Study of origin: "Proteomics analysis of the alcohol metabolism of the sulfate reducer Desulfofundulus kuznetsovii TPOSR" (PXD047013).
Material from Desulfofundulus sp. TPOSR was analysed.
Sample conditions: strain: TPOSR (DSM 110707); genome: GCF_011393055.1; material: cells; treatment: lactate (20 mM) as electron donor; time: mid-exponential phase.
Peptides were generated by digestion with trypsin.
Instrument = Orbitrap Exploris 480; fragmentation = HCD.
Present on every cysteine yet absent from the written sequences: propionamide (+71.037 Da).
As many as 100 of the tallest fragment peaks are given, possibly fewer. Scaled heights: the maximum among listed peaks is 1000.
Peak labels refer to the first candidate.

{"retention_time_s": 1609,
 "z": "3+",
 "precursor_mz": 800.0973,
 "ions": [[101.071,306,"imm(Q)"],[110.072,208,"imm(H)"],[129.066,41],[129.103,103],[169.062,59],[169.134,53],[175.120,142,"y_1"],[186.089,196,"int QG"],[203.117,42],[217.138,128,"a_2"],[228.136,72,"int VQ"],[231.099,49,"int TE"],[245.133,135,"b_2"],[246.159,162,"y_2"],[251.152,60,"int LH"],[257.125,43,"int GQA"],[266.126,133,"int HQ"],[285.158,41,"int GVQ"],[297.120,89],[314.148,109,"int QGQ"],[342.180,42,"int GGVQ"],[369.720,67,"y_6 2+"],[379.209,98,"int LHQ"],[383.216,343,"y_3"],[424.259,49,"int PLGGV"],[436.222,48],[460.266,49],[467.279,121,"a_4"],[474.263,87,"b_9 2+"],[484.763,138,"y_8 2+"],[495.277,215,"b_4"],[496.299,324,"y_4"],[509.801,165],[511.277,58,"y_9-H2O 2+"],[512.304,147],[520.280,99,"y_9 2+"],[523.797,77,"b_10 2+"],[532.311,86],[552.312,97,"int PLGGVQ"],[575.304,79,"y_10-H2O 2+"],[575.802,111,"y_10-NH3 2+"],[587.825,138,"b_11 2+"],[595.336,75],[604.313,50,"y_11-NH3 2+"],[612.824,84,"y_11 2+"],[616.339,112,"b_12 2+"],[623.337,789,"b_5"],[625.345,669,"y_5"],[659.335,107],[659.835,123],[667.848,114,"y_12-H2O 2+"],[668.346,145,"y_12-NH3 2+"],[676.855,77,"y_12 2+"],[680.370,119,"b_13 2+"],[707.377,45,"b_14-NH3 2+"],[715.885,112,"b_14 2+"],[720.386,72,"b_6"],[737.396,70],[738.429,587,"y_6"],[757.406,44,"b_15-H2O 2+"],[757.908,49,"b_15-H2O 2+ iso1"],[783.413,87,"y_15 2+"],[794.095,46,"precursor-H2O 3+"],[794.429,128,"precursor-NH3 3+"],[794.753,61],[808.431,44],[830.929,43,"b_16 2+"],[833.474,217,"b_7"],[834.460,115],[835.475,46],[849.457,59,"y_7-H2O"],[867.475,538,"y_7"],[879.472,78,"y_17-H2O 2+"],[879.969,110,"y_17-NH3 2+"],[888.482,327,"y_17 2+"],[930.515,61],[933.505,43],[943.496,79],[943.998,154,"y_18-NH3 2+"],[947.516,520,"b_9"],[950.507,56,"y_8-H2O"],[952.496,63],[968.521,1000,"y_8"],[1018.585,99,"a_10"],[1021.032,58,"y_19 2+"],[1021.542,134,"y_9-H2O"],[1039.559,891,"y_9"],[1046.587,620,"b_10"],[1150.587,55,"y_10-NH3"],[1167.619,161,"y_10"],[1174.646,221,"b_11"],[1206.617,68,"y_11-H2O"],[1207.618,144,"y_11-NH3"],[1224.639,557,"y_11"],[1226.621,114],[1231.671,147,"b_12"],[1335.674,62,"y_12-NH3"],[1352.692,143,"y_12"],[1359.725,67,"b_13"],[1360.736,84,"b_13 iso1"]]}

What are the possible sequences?
IMLHQPLGGVQGQATEIEIHAR - 0.99

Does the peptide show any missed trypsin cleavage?
No site was missed.

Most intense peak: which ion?
The annotation at m/z 968.521 is y_8, which stands for the last 8 residues (TEIEIHAR), charge 1+.

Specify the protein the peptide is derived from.
ATP-dependent Clp protease proteolytic subunit (clpP, A0A6N7IMC1, Desulfofundulus thermobenzoicus), residues 121 to 142; number of other genes with the same peptide: 1.

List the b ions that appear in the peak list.
b2, b4, b5, b6, b7, b9, b10, b11, b12, b13, b14 and b16.